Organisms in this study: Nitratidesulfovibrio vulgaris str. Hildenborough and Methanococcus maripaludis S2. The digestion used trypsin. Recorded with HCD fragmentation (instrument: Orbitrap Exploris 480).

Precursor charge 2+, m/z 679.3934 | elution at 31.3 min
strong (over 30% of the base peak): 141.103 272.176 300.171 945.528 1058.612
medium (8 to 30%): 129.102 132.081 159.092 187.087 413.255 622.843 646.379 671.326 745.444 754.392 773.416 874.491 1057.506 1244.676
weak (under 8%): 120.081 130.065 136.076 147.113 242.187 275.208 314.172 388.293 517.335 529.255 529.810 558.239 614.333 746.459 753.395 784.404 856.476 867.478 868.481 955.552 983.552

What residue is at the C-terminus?
Lysine (K)

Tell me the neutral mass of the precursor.
Mass (neutral) 1356.772 Da, computed as (m/z − 1.00728) × 2.

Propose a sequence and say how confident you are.
- LWLAEVEELKK 99%

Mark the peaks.
129.102 → y1-H2O
147.113 → y1
159.092 → imm W
242.187 → int LK
272.176 → a2
275.208 → y2
300.171 → b2
314.172 → int LAE
388.293 → y3
413.255 → b3
517.335 → y4
529.810 → y9++
614.333 → y10-NH3++
622.843 → y10++
646.379 → y5
745.444 → y6
856.476 → y7-H2O
874.491 → y7
945.528 → y8
1058.612 → y9

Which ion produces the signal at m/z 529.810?
What appears at m/z 529.810 is y9++, namely the last 9 residues (LAEVEELKK), charge 2+.

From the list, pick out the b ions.
b2 and b3.